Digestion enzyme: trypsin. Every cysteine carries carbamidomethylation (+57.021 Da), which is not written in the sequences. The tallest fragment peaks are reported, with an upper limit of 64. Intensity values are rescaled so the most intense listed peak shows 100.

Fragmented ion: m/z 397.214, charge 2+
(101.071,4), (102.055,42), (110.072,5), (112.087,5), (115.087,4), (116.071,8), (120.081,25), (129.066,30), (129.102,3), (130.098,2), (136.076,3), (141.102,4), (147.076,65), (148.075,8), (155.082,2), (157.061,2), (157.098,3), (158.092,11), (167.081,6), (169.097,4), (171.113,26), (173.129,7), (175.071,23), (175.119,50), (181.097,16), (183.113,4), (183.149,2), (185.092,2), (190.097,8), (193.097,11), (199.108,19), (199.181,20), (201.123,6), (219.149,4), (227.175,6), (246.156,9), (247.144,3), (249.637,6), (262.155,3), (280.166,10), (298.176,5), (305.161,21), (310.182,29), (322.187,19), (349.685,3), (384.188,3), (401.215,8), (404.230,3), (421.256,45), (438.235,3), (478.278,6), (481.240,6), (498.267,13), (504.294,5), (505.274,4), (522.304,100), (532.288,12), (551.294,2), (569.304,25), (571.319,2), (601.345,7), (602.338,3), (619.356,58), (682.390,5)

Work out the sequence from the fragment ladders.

Neutral mass 792.413 Da (precursor m/z 397.214, 2+).

Here is the y series, read from the C-terminus and starting from water plus a proton (19.018):
y1 175.119: +156.101 = R
y2 322.187: +147.068 = F
y3 421.256: +99.069 = V
y4 522.304: +101.048 = T
y5 619.356: +97.052 = P
From the final y ion to the full peptide (MH+): 174.06 = tentatively S + S

What the steps support is [gap 174.06]PTVFR; they leave the rest open.

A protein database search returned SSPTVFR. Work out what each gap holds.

174.06 = SS (calculated 174.064)
The peptide's calculated mass is 792.413 Da.

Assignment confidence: almost certain, 99%
Assignments: imm(R-NH3) 112.087; imm(F) 120.081; a2 147.076; b2-H2O 157.061; internal SP-CO 157.098; y1-NH3 158.092; internal SP-H2O 167.081; internal PT-CO 171.113; internal TV-CO 173.129; b2 175.071; y1 175.119; internal PT-H2O 181.097; internal TV-H2O 183.113; internal SP 185.092; internal PT 199.108; internal TV 201.123; internal VF-CO 219.149; internal VF 247.144; internal PTV-H2O 280.166; internal PTV 298.176; y2-NH3 305.161; y5^2 310.182; y2 322.187; y3-NH3 404.230; y3 421.256; y4-H2O 504.294; y4-NH3 505.274; y4 522.304; y5-H2O 601.345; y5 619.356